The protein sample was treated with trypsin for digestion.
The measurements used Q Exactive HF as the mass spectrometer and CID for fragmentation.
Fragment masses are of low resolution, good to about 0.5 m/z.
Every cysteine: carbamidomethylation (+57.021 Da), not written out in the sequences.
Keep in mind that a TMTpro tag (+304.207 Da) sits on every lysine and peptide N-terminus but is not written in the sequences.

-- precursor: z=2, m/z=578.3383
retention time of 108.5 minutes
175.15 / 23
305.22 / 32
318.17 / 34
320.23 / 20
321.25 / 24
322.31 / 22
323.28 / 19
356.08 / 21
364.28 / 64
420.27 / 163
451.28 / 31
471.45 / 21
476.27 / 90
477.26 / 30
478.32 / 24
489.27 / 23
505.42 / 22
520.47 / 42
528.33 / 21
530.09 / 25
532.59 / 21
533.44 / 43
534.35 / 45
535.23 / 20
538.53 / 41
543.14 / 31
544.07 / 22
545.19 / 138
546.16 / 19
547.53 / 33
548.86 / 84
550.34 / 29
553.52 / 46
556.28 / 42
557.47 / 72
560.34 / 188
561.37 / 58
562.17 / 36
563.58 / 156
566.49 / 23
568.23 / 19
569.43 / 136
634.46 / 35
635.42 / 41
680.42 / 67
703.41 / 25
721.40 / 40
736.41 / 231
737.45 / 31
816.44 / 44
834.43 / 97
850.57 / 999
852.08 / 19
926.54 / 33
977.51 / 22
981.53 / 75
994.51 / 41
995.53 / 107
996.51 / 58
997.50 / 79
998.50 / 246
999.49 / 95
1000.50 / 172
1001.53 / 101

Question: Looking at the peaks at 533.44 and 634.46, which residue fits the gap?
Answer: The interval measures 101.02 and matches threonine (T), residue mass 101.05.

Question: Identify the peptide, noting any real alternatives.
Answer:
1. DITSLFR - confident, 98%

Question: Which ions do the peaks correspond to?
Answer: 175.15 y1 | 305.22 y2-NH3 | 420.27 b1 | 533.44 b2 | 569.43 p-H2O²⁺ | 634.46 b3 | 703.41 b4-H2O | 721.40 b4 | 736.41 y6 | 737.45 y6 13C | 816.44 b5-H2O | 834.43 b5 | 981.53 b6

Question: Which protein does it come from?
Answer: Phosphoinositide 3-kinase regulatory subunit 4 (PIK3R4, Q99570), residues 737 to 743.

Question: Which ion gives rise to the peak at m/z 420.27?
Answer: The ion b1 gives the peak at m/z 420.27; it corresponds to the first residue (D), charge 1+.

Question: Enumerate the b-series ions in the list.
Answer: b1, b2, b3, b4, b5 and b6.